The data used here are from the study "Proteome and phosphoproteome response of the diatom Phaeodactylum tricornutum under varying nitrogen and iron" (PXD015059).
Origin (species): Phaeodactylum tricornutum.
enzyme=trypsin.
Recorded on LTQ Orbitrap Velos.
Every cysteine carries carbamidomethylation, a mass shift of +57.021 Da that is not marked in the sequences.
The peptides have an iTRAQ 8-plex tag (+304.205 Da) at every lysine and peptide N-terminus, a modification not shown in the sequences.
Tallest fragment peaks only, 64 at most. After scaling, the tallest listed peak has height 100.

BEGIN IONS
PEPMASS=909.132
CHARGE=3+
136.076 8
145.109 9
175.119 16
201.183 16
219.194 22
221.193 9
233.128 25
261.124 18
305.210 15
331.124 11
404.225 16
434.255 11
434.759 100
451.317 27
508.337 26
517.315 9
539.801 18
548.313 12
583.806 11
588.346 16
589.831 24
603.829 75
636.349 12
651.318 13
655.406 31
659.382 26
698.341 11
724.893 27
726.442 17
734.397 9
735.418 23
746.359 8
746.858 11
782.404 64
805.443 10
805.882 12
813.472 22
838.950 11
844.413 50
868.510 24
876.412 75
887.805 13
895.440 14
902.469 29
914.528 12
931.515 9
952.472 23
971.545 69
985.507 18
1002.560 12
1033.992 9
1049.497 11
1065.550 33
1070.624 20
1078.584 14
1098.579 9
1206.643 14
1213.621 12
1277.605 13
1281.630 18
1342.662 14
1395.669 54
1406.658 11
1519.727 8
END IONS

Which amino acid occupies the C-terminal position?
Lysine, written K.

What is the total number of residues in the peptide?
20 residues.

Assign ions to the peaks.
451.317 y1; 508.337 y2; 655.406 y3; 726.442 y4; 813.472 y5; 914.528 y6; 971.545 y7; 1070.624 y8; 434.255 b1; 636.349 b3; 735.418 b4; 895.440 b5; 952.472 b6; 1065.550 b7; 1281.630 b9; 1395.669 b10; 331.124 internal-TDN; 136.076 Imm-Y; 305.210 cleaved tag

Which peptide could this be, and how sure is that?
ETTVCGLTDNPYVGTSAFGK
Reliability: confident, 99%
Also possible: n/a

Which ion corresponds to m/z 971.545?
m/z 971.545 is due to y7, that is, the last 7 residues (GTSAFGK), charge 1+.